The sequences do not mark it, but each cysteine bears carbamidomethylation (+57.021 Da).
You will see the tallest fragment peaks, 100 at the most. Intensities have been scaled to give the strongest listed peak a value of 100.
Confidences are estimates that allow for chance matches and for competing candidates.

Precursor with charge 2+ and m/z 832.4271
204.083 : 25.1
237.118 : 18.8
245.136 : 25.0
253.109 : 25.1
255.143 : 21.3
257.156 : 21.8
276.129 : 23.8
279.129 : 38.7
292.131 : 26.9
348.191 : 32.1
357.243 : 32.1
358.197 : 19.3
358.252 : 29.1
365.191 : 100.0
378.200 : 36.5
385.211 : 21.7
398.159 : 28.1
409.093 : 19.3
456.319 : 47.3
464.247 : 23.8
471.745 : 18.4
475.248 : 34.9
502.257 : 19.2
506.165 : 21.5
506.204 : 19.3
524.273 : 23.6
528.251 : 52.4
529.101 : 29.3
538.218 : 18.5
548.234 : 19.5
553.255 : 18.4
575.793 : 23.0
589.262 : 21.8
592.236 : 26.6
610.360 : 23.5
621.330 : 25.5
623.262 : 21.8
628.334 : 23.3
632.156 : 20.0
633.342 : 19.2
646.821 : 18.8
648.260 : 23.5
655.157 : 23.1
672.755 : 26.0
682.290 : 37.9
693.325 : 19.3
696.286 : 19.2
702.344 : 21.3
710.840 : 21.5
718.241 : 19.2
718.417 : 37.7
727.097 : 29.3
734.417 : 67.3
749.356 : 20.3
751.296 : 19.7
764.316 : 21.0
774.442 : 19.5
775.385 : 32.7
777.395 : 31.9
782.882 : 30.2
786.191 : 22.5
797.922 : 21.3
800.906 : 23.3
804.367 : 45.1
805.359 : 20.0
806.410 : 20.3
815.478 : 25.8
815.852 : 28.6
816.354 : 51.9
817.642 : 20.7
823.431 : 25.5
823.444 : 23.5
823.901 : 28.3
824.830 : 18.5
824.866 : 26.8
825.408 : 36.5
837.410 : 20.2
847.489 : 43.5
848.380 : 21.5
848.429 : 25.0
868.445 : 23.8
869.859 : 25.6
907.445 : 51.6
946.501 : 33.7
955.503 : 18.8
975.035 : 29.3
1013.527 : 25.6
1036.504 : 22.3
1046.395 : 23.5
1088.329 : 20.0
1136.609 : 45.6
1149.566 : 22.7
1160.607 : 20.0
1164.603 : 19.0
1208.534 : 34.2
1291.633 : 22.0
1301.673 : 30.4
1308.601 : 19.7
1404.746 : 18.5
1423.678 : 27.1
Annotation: {"y3+": 357.243, "y4+": 456.319, "y6+": 718.417, "y10+": 1136.609, "b3+": 365.191, "b4+": 528.251, "b6+": 804.367, "b10+": 1208.534, "prec-H2O++": 823.431, "prec-NH3++": 823.901}
Matches:
* HNLYFEAAFDVPLK - 90%
Modified residues: none
Formula: C80H114N18O21
Theoretical neutral mass: 1662.8406 Da
Precursor error: -0.6 ppm
Bond coverage: 6 of 13
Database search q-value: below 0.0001
Source protein: Biotinidase (BTD, P43251)
Protein positions: 213-226
Protein's organism: Homo sapiens
Order taken from the database: H1-L3, F5-E6, F9-D10, P12-K14

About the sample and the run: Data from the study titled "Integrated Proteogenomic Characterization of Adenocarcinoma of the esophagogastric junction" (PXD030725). The sample was prepared from Homo sapiens. Sample details: material: esophagogastric junction tissue. The sample was digested using trypsin. Which instrument? autoflex.